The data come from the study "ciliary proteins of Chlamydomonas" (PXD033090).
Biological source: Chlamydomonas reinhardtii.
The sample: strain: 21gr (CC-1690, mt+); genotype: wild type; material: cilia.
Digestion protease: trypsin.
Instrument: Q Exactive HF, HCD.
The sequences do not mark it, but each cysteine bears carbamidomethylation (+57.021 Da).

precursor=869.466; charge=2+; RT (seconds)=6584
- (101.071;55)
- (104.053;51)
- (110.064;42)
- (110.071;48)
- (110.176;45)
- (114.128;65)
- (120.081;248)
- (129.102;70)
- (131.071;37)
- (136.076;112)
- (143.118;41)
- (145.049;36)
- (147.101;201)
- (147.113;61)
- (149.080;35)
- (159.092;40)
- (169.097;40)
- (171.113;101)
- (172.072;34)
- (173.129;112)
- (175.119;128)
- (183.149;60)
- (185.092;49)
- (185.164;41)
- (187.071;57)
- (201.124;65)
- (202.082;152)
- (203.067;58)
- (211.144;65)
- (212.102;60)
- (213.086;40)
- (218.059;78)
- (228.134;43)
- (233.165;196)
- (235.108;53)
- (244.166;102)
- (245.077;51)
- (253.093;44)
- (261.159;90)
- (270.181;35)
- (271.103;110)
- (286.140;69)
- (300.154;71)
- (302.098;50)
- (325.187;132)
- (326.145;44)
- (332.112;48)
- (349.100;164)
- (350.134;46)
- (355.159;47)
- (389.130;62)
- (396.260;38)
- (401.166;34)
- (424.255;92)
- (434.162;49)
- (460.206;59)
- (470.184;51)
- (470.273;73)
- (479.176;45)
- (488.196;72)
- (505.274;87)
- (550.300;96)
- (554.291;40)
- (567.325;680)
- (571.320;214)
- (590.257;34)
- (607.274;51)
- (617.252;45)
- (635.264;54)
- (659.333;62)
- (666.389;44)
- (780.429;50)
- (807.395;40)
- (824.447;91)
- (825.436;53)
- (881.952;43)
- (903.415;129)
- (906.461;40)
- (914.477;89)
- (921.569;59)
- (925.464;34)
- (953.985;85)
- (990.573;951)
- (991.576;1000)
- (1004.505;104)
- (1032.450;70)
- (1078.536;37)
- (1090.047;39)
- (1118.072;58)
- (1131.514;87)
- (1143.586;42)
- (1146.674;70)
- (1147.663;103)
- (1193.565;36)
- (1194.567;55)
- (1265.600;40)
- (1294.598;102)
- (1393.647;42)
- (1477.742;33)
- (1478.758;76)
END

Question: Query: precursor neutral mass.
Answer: 1736.917 Da, i.e. (m/z − 1.00728) × 2.

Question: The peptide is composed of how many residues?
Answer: It has 16 residues.

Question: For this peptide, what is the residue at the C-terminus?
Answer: Arginine, i.e. R.

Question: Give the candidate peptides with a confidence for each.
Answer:
* IFSDEGVPINVPPPTR - 0.99

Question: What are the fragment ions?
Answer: y1 175.119 | y4 470.273 | y5 567.325 | y6 666.389 | y7 780.429 | y9 990.573 | y11 1146.674 | y14 1477.742 | b2 261.159 | y5-NH3 550.300 | a2 233.165 | int EGV 286.140 | int DEG 302.098 | int PIN 325.187 | int FSD 350.134 | int SDEG 389.130 | int DEGV 401.166 | int VPIN 424.255 | int FSDE 479.176 | Imm-F 120.081 | y9 isotope 991.576

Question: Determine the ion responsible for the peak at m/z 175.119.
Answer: For m/z 175.119, the assignment is y1: the last residue (R), charge 1+.

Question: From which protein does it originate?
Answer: Uncharacterized protein (CHLRE_15g639100v5, A0A2K3CWR1), residues 636 to 651.